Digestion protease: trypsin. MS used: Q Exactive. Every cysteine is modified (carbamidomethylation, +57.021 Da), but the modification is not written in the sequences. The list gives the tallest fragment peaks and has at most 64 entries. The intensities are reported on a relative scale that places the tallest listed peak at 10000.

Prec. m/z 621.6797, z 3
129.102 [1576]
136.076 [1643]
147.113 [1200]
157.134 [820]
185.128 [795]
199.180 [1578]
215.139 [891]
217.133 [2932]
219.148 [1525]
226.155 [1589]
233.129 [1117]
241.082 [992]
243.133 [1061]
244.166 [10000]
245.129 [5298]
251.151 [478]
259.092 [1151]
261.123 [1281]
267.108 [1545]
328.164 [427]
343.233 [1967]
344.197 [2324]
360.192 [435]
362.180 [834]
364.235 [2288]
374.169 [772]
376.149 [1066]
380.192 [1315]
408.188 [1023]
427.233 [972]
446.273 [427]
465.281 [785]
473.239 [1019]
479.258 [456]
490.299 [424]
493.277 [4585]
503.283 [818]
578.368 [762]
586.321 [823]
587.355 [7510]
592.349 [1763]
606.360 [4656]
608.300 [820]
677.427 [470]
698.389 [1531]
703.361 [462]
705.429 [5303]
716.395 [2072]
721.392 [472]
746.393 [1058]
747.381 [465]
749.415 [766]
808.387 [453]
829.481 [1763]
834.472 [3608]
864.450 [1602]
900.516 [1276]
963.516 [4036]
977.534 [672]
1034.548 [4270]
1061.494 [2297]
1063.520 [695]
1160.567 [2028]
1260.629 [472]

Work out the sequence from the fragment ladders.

The precursor appears at m/z 621.6797 with charge 3+; its neutral mass is 1862.017 Da.

y series | from C-terminus | start H2O + H+ (19.018):
y1 147.113: +128.095 = K
y2 244.166: +97.053 = P
y3 343.233: +99.067 = V
y4 490.299: +147.066 = F
y5 587.355: +97.056 = P
y6 716.395: +129.040 = E
y7 829.481: +113.086 = L/I
y8 900.516: +71.035 = A
How far from the last y ion to MH+? 962.51 = residues left unassigned

b series | from N-terminus | start H+ (1.007):
b ion 364.235: +363.228 = residues left unassigned
b ion 493.277: +129.042 = E
b ion 606.360: +113.083 = L/I
b ion 705.429: +99.069 = V
b ion 834.472: +129.043 = E
b ion 963.516: +129.044 = E
b ion 1034.548: +71.032 = A

Result: [363.228]ELVEEALEPFVPK, incomplete where a mass is shown. Read L as L or I.

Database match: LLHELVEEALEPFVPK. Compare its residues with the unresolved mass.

LLH accounts for the 363.228 gap (calc. 363.227).
Calculated mass 1862.019 Da; observed 1862.017 Da.

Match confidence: 0.99
Peak annotations:
147.113  y1
244.166  y2
343.233  y3
490.299  y4
587.355  y5
716.395  y6
829.481  y7
900.516  y8
364.235  b3
493.277  b4
606.360  b5
705.429  b6
834.472  b7
963.516  b8
1034.548  b9
129.102  y1-H2O
226.155  y2-H2O
698.389  y6-H2O
199.180  a2
465.281  a4
578.368  a5
157.134  int. AL-CO
185.128  int. AL
215.139  int. EL-CO
217.133  int. PF-CO
241.082  int. EE-H2O
243.133  int. EL
245.129  int. PF
251.151  int. LH
259.092  int. EE
267.108  int. HE
344.197  int. PFV
362.180  int. LHE-H2O
374.169  int. EPF
380.192  int. LHE
473.239  int. EPFV
479.258  int. HELV